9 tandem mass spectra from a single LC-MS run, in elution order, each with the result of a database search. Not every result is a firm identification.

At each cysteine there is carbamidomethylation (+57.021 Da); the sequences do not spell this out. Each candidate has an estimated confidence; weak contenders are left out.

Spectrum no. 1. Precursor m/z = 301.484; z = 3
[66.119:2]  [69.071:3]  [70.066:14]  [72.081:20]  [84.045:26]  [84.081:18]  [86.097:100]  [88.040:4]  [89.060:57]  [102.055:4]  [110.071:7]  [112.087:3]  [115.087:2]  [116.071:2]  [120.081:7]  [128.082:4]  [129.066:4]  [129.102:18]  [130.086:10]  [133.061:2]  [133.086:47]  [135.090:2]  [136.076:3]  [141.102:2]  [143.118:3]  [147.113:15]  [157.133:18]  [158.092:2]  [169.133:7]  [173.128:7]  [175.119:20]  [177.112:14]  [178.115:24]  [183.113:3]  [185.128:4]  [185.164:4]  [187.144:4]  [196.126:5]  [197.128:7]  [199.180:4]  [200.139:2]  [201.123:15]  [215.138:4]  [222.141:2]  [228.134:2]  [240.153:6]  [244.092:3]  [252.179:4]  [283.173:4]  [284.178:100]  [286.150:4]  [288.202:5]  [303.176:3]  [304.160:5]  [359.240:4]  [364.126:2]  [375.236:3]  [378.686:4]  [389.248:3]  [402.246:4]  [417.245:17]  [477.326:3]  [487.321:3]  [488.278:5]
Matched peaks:
147.113  y1 +K
197.128  y3 2+ +FV
129.102  y1-H2O
130.086  y1-NH3
378.686  y6-NH3 2+
102.055  a1
72.081  imm. V
84.045  imm. E-H2O
84.081  imm. K-NH3
88.040  imm. D
110.071  imm. H
120.081  imm. F
Possible peptides: {"EQDHFVK": "75%"}
Neutral mass: 901.430 Da

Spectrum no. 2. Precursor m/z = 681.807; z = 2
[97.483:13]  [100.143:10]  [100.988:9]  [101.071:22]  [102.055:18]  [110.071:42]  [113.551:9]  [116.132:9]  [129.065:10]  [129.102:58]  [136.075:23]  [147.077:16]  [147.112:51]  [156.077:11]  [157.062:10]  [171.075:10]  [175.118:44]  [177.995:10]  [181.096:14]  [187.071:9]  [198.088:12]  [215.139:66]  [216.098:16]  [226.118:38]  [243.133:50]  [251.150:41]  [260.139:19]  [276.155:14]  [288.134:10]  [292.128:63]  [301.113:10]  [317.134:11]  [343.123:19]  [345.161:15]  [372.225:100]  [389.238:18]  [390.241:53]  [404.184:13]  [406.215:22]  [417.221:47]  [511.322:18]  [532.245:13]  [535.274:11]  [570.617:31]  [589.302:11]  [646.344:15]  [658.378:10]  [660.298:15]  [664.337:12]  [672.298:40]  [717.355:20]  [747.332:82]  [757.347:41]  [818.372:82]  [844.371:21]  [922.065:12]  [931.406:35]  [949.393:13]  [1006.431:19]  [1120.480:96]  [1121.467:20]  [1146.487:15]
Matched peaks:
175.118  y1 +R
417.221  y4 +QGG
532.245  y5 +D
660.298  y6 +Q
747.332  y7 +S
818.372  y8 +A
1006.431  y10 +GM
1120.480  y12 +GG
243.133  b2 +LE
931.406  y9-H2O
215.139  a2
301.113  int(DQG)
101.071  imm. Q
102.055  imm. E
Possible peptides: {"LEGGGMASQDQGGR": "99%"}
Explained intensity: 36% | Protein: Scaffold attachment factor B2 (Safb2, Q80YR5) | Taxon: Mus musculus | Neutral mass: 1361.599 Da

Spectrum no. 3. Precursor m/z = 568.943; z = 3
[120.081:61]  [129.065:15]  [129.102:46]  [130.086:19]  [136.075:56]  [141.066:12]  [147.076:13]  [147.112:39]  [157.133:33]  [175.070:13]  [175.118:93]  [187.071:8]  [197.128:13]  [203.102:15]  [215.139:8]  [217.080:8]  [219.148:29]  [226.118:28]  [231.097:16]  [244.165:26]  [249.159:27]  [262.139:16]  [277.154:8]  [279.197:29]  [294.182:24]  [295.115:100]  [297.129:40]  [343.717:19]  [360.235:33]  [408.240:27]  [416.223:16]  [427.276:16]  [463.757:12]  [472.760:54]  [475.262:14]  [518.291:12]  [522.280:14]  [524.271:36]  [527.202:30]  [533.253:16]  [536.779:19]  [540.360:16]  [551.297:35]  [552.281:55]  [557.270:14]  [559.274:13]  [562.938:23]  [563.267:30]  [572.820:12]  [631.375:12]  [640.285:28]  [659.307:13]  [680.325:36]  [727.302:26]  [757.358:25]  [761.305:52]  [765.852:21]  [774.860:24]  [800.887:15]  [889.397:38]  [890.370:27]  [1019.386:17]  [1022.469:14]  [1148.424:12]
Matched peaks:
175.118  y1 +R
279.197  y4 2+ +LLR
343.717  y5 2+ +E
408.240  y6 2+ +E
472.760  y7 2+ +E
175.070  b2 +SS
761.305  b7
1019.386  b9 +EE
1148.424  b10 +E
765.852  b13 2+ +LLR
427.276  y3-NH3
540.360  y4-NH3
463.757  y7-H2O 2+
757.358  y12-NH3 2+
147.076  a2
562.938  precursor-H2O 3+
563.267  precursor-NH3 3+
Possible peptides: {"SSGREEDEEELLRR": "99%"}
Explained intensity: 28% | Protein: Actin-binding LIM protein 1 (Ablim1, Q8K4G5) | Taxon: Mus musculus | Neutral mass: 1703.807 Da

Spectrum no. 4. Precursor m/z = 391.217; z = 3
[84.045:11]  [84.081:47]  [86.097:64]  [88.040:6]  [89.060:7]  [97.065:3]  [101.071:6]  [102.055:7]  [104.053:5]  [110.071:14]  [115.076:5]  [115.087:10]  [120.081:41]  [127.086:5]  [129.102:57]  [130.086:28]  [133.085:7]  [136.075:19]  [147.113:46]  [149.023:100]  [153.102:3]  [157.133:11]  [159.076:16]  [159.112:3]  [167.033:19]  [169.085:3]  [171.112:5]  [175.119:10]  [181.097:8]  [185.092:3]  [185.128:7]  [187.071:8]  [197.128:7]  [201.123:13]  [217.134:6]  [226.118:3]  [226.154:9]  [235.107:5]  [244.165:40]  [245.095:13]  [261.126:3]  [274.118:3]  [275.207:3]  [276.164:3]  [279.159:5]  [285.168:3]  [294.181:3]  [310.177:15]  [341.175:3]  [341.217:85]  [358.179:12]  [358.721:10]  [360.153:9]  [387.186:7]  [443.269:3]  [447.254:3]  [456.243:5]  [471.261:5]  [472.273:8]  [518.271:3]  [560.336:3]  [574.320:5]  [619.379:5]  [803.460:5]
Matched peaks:
147.113  y1 +K
244.165  y2 +P
341.217  y3 +P
171.112  y3 2+
456.243  y4 +D
472.273  b4
285.168  b5 2+ +P
129.102  y1-H2O
130.086  y1-NH3
226.154  y2-H2O
276.164  b5-H2O 2+
360.153  int(PFD)
84.045  imm. E-H2O
84.081  imm. K-NH3
86.097  imm. L/I
88.040  imm. D
102.055  imm. E
120.081  imm. F
Possible peptides: {"LKETPFDPPK": "99%"}
Explained intensity: 54% | Protein: Poly(A)-specific ribonuclease PARN (Parn, Q8VDG3) | Taxon: Mus musculus | Neutral mass: 1170.629 Da

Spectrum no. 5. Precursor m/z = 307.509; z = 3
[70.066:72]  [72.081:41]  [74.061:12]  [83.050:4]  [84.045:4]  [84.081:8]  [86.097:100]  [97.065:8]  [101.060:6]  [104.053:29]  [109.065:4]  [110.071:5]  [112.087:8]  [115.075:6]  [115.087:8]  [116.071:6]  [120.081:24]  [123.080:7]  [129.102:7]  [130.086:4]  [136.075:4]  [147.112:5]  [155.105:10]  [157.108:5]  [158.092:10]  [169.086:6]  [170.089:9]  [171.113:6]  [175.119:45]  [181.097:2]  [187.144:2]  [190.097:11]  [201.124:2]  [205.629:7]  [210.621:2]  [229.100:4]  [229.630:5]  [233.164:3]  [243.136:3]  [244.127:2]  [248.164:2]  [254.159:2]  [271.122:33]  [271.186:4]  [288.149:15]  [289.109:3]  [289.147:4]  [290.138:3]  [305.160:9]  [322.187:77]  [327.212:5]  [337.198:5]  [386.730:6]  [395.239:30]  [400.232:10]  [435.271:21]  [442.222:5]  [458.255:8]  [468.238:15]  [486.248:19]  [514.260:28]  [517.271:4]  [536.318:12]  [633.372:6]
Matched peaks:
175.119  y1 +R
322.187  y2 +F
435.271  y3 +L
536.318  y4 +T
633.372  y5 +P
395.239  y6 2+ +R
288.149  b2 +MR
486.248  b4 +PT
157.108  y1-H2O
158.092  y1-NH3
305.160  y2-NH3
386.730  y6-NH3 2+
271.122  b2-NH3
468.238  b4-H2O
458.255  a4
254.159  int(RP)
70.066  imm. P
74.061  imm. T
86.097  imm. L/I
104.053  imm. M
112.087  imm. R-NH3
120.081  imm. F
Possible peptides: {"MRPTLFR": "99%"}
Explained intensity: 67% | Protein: ADP-ribosylation factor-binding protein GGA1 (Gga1, Q8R0H9) | Taxon: Mus musculus | Neutral mass: 919.505 Da

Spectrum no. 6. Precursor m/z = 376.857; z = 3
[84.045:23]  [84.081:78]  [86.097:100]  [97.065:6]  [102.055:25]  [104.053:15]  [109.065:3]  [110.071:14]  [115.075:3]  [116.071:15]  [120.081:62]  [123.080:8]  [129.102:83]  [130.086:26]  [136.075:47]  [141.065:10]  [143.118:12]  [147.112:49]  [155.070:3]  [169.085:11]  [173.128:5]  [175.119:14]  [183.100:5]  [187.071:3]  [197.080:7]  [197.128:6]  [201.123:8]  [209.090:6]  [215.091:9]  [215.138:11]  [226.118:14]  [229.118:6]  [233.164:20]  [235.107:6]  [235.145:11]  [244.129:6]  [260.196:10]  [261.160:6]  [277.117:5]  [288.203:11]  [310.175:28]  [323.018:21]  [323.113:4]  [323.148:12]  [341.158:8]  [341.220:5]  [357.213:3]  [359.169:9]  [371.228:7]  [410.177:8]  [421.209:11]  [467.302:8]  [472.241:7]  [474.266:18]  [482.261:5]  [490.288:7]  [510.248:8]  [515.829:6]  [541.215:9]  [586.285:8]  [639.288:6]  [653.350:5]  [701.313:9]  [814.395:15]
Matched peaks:
147.112  y1 +K
310.175  y2 +Y
586.285  y4 +FE
701.313  y5 +D
814.395  y6 +L
187.071  b2 +AD
129.102  y1-H2O
130.086  y1-NH3
421.209  y3-H2O
357.213  int(DKL)
472.241  int(DKLD)
84.045  imm. E-H2O
84.081  imm. K-NH3
86.097  imm. L/I
102.055  imm. E
120.081  imm. F
136.075  imm. Y
Possible peptides: {"ADKLDFEYK": "99%"}
Explained intensity: 59% | Protein: Protein Hook homolog 3 (Hook3, Q8BUK6) | Taxon: Mus musculus | Neutral mass: 1127.549 Da

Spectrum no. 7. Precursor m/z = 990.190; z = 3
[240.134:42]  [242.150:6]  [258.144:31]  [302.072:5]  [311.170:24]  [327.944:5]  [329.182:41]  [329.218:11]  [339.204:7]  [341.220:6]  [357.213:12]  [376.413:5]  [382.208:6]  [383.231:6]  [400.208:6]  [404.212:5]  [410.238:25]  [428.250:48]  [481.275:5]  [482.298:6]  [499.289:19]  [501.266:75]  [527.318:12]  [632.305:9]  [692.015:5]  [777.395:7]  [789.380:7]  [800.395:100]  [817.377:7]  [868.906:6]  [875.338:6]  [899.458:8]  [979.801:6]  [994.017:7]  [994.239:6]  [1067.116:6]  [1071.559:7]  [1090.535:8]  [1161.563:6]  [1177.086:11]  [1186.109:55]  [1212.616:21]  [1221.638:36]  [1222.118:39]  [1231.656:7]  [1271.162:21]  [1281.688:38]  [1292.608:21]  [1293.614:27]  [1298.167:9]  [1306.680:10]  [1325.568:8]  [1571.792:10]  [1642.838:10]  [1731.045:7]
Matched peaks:
404.212  y3 +QEK
501.266  y4 +P
632.305  y5 +M
800.395  y7 +PA
899.458  y8 +V
1071.559  y10 +AT
1281.688  y12 +PI
994.017  y19 2+
1186.109  y23 2+
1221.638  y24 2+ +A
1271.162  y25 2+ +V
1306.680  y26 2+ +A
258.144  b3 +VSA
357.213  b4 +V
428.250  b5 +A
527.318  b6 +V
1212.616  y24-H2O 2+
1298.167  y26-NH3 2+
240.134  b3-H2O
339.204  b4-H2O
410.238  b5-H2O
329.218  a4
242.150  int(AVA)
329.182  int(SAVA)
341.220  int(AVAV)
383.231  int(TPIA)
482.298  int(PIATV)
Possible peptides: {"VSAVAVAPTSVHSSVGHTPIATVPAMPQEK": "90%"}
Explained intensity: 70% | Protein: Ribosome-binding protein 1 (Rrbp1, Q99PL5) | Taxon: Mus musculus | Neutral mass: 2967.548 Da

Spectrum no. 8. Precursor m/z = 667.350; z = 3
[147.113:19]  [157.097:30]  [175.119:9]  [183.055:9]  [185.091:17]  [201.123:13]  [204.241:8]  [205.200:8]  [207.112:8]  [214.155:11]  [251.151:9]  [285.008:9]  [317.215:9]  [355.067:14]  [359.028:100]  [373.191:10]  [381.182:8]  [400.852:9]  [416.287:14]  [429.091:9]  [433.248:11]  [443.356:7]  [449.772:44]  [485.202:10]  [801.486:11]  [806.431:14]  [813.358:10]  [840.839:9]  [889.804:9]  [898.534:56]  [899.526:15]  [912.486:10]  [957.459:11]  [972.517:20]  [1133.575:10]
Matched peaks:
147.113  y1 +K
317.215  y3 +GL
416.287  y4 +V
801.486  y8
898.534  y9 +P
449.772  y9 2+
373.191  b3 +QLM
485.202  b4-NH3
214.155  a2
Possible peptides: {"QLMELDTSPSPSAQVVGLK": "90%"}
Explained intensity: 32% | Neutral mass: 1999.028 Da

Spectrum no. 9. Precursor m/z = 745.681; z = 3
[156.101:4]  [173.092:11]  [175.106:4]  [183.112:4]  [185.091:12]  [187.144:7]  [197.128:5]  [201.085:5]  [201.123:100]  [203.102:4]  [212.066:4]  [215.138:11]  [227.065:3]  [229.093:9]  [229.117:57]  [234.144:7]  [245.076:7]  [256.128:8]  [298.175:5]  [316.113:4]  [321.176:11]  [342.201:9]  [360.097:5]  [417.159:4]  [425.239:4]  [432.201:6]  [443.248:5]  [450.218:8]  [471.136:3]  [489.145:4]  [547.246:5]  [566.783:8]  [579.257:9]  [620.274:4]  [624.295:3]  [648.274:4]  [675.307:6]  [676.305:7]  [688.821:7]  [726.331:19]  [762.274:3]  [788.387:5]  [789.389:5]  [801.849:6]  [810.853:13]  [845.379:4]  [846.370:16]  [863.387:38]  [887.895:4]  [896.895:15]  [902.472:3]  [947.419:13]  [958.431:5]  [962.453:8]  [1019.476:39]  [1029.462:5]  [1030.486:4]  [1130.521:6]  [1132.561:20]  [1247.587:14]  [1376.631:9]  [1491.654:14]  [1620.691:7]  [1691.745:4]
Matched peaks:
234.144  y2 +SK
321.176  y3 +S
450.218  y4 +E
579.257  y5 +E
726.331  y6 +F
863.387  y7 +H
432.201  y7 2+
962.453  y8 +V
1019.476  y9 +G
1132.561  y10 +L
566.783  y10 2+
1247.587  y11 +D
624.295  y11 2+
1376.631  y12 +E
688.821  y12 2+
1491.654  y13 +D
1620.691  y14 +E
810.853  y14 2+
1691.745  y15 +A
846.370  y15 2+
896.895  y16 2+ +T
947.419  y17 2+ +T
229.117  b2 +DI
342.201  b3 +I
443.248  b4 +T
845.379  y7-H2O
801.849  y14-H2O 2+
887.895  y16-H2O 2+
425.239  b4-H2O
201.123  a2
173.092  int(TA)
175.106  int(TT-CO)
185.091  int(TT-H2O)
187.144  int(IT-CO)
197.128  int(IT-H2O)
201.085  int(AE)
203.102  int(TT)
215.138  int(IT)
227.065  int(ED-H2O)
245.076  int(ED)
316.113  int(AED)
417.159  int(TAED)
489.145  int(EDED)
Possible peptides: {"DIITTAEDEDLGVHFEESSK": "99%"}
Explained intensity: 84% | Protein: X-ray repair cross-complementing protein 6 (Xrcc6, P23475) | Taxon: Mus musculus | Neutral mass: 2234.021 Da

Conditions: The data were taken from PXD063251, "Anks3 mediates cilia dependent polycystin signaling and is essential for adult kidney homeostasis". The sample was obtained from Mus musculus. Conditions of this sample: strain: Pkd1 flox/flox; Pax8rtTA; TetOCre; material: primary kidney cell culture; extract: anti-Anks3 immunoprecipitate, 75 kDa gel band. enzyme=trypsin. Mass spectrometer: Q Exactive Plus.